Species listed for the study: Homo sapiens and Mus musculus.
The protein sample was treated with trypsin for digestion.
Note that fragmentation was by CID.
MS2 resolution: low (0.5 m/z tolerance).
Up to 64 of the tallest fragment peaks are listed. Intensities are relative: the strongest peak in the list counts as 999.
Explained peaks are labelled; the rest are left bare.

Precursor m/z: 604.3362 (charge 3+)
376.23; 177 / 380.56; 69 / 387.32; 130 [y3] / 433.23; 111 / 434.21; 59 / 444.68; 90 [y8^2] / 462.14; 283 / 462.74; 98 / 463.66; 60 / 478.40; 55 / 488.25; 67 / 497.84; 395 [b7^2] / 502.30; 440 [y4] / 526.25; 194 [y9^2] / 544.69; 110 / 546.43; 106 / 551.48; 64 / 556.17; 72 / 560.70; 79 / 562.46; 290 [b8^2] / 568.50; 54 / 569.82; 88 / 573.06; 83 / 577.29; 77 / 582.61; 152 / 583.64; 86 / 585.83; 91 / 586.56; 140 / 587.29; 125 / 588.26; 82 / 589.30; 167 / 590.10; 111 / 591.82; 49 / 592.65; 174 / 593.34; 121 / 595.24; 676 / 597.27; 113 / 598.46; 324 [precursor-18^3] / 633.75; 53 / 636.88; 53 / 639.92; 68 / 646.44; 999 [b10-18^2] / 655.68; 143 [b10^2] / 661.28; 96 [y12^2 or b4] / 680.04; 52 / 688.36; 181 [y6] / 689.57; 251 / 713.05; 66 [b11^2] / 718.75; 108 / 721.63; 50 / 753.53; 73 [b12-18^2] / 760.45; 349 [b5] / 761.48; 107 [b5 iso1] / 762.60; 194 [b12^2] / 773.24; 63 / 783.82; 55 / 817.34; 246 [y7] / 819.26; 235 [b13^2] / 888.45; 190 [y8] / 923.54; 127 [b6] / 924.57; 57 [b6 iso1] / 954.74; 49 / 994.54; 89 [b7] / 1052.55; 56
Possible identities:
#1 [+229.1629]-FLGNVYAESVDVLR (99%)
Mods: a TMT 6/10/11-plex tag on the N-terminus | Molecular formula: C80[13C]4H132N19[15N]O24 | Monoisotopic mass: 1809.9828 Da | Precursor mass error: +2.2 ppm | Share of listed intensity explained: 52% | Cleavages seen: 8 of 13 | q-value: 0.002 | Termini: one end was not made by the enzyme | Order taken from the database: F1-V5, S9-V10